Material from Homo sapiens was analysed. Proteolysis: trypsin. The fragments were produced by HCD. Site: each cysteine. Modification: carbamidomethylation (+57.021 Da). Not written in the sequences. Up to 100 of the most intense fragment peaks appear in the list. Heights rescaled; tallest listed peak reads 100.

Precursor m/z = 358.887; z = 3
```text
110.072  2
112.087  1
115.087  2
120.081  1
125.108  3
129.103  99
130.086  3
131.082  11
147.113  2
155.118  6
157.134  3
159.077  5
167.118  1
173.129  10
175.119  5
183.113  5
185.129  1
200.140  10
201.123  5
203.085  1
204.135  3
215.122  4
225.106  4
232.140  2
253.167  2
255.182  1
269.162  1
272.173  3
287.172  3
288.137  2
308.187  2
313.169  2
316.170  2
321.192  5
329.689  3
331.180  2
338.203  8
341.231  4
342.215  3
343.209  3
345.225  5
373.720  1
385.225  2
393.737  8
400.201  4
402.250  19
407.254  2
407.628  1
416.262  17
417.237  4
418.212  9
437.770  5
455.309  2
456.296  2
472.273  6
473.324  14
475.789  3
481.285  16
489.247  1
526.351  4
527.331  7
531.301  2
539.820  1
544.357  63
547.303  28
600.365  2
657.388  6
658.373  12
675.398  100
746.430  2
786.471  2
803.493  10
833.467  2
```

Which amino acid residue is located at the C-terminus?
K = lysine.

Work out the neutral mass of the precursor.
1073.639 Da, from (m/z − 1.00728) × 3.

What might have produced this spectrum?
1. LSAKMALRGK: 99%

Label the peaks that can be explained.
112.09 imm R-NH3; 129.10 y1-H2O; 130.09 y1-NH3; 131.08 SA-CO internal; 147.11 y1; 157.13 AL-CO internal; 159.08 SA internal; 173.13 a2; 183.11 b2-H2O; 185.13 AL internal; 200.14 AK internal; 201.12 b2; 203.09 MA internal; 204.14 y2; 269.16 SAK-H2O internal; 287.17 SAK internal; 316.17 MAL internal; 321.19 y9+++; 329.69 y6-NH3++; 331.18 AKM internal; 338.20 y6++; 341.23 ALR internal; 343.21 y3-NH3; 393.74 y7-NH3++; 402.25 y7++; 418.21 SAKM internal; 437.77 y8++; 455.31 y4-H2O; 456.30 y4-NH3; 472.27 MALR internal; 473.32 y4; 481.29 y9++; 527.33 y5-NH3; 531.30 b5; 544.36 y5; 658.37 y6-NH3; 675.40 y6; 786.47 y7-NH3; 803.49 y7